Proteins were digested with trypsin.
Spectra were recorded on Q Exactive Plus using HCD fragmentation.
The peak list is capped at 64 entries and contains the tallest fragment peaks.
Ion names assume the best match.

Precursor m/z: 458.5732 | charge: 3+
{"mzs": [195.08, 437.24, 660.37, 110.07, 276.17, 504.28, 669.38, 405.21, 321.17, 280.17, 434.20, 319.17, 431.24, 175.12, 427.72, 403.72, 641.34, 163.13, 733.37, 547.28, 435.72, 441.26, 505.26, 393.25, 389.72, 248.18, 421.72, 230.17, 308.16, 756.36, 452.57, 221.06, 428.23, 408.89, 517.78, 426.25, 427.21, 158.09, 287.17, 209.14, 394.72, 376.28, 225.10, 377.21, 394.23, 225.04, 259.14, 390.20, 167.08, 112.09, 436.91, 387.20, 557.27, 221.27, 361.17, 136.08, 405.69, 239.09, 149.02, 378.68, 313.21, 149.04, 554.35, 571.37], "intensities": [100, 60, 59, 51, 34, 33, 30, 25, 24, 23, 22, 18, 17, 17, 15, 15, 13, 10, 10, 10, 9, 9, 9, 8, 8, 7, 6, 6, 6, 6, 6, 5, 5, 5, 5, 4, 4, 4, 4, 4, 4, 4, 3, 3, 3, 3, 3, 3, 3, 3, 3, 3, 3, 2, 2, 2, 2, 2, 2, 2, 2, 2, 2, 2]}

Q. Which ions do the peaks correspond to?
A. 175.12 = y1 +R, 276.17 = y2 +T, 405.21 = y3 +E, 504.28 = y4 +V, 641.34 = y5 +H, 321.17 = y5(2+), 756.36 = y6 +D, 378.68 = y6(2+), 377.21 = b1 +[+229.1629]-M[+15.9949], 505.26 = b2 +Q, 733.37 = b4 +LD, 435.72 = b5(2+) +H, 158.09 = y1-17, 259.14 = y2-17, 387.20 = y3-18, 441.26 = b2-64, 554.35 = b3-64, 669.38 = b4-64, 427.21 = b5-17(2+), 437.24 = p-64(3+), 452.57 = p-18(3+), 110.07 = immonium H, 112.09 = immonium R-17, 230.17 = tag ion

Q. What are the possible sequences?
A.
  [+229.1629]-M[+15.9949]QLDHVETR: 99%